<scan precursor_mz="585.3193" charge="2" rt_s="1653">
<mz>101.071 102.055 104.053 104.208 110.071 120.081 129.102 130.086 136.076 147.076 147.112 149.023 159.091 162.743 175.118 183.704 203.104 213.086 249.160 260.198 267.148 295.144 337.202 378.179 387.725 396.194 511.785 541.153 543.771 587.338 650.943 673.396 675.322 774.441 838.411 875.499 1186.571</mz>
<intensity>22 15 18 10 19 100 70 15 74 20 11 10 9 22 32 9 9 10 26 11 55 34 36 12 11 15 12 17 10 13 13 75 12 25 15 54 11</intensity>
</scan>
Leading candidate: FFTTPSKSVR (99%)
Formula: C54H84N14O15
Theoretical neutral mass: 1168.6241 Da
Explained intensity: 51%
Cleavages seen: 5 of 9
Protein: Ribosomal L1 domain-containing protein 1 (RSL1D1, O76021)
Residues the ladder does not order: P5-V9
Fragment matches: 120.081 = immonium F; 175.118 = y1; 203.104 = int(TT); 267.148 = a2; 295.144 = b2; 337.202 = y6^2; 378.179 = b3-H2O; 387.725 = y7^2; 396.194 = b3; 511.785 = y9^2; 673.396 = y6; 774.441 = y7; 875.499 = y8

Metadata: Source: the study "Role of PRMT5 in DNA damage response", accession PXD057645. The sample was obtained from Homo sapiens. The sample: treatment: untreated. Proteolysis was carried out with trypsin. Acquisition: HCD on Orbitrap Exploris 240.